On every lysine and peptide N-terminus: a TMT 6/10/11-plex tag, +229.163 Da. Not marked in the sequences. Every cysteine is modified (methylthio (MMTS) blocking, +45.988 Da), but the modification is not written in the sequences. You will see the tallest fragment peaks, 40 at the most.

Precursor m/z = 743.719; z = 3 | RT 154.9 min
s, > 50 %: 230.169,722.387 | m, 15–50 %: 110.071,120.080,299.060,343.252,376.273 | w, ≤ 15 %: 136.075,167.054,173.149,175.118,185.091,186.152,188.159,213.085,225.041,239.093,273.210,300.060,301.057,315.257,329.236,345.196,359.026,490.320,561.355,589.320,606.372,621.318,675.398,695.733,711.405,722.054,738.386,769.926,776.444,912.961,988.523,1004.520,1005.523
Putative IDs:
1) IFANTPDSGCVLGM[Oxidation]RK - 90%
Modified residues: oxidation on M14 | Calculated monoisotopic mass: 2228.1521 Da | Backbone bonds with an ion: 7 of 15
Fragment ions:
y1 +K 376.273
y9++ 621.318
b1 +I 343.252
b2 +F 490.320
b3 +A 561.355
b4 +N 675.398
b5 +T 776.444
b7 +PD 988.523
y9-CH4SO++ 589.320
a1 315.257
prec-CH4SO+++ 722.387
immonium F 120.080
whole tag 230.169

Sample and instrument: The study's record names Mus musculus and Rattus norvegicus. The protease here was trypsin. The mass spectrometer was Q Exactive HF.